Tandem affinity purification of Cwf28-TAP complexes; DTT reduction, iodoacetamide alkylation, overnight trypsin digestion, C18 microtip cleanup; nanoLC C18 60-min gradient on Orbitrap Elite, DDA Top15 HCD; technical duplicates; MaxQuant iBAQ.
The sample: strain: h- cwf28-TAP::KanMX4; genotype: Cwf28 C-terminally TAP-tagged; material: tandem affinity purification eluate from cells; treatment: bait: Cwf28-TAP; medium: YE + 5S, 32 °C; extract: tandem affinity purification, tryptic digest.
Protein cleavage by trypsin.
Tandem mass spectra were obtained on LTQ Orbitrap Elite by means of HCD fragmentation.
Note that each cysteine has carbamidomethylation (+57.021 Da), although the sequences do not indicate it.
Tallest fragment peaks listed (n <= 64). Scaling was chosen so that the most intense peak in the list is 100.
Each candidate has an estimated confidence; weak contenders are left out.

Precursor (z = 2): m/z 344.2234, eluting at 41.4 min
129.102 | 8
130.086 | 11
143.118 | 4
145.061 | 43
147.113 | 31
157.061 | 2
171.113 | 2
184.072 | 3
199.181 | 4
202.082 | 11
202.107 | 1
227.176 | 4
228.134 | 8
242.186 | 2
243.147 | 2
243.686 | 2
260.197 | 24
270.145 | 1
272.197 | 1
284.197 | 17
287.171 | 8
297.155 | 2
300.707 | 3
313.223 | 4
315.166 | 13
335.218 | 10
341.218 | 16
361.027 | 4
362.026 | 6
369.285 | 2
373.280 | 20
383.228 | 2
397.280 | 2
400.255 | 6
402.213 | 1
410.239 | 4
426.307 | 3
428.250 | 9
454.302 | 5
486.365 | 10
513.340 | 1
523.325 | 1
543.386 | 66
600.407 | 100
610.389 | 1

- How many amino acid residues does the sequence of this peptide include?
  A total of 7 residues.

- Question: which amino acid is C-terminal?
  Residue: lysine (K).

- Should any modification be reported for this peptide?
  No reportable modification.

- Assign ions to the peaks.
  147.113 [y1]; 260.197 [y2]; 373.280 [y3]; 486.365 [y4]; 243.686 [y4^2]; 543.386 [y5]; 272.197 [y5^2]; 600.407 [y6]; 300.707 [y6^2]; 145.061 [b2]; 202.082 [b3]; 315.166 [b4]; 428.250 [b5]; 129.102 [y1-H2O]; 130.086 [y1-NH3]; 242.186 [y2-H2O]; 184.072 [b3-H2O]; 297.155 [b4-H2O]; 410.239 [b5-H2O]; 523.325 [b6-H2O]; 287.171 [a4]; 400.255 [a5]; 335.218 [precursor-H2O^2]; 143.118 [internal-GL-CO]; 171.113 [internal-GL]; 199.181 [internal-LL-CO]; 227.176 [internal-LL]; 228.134 [internal-GGL]; 284.197 [internal-GLL]; 341.218 [internal-GGLL]; 397.280 [internal-GLLI]

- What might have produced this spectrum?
  SGGLLIK (prob. 99%)

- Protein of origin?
  Pre-mRNA-splicing factor cwf7 (cwf7, Q9USV3), residues 36 to 42 (not unique: other genes encoding it, 1).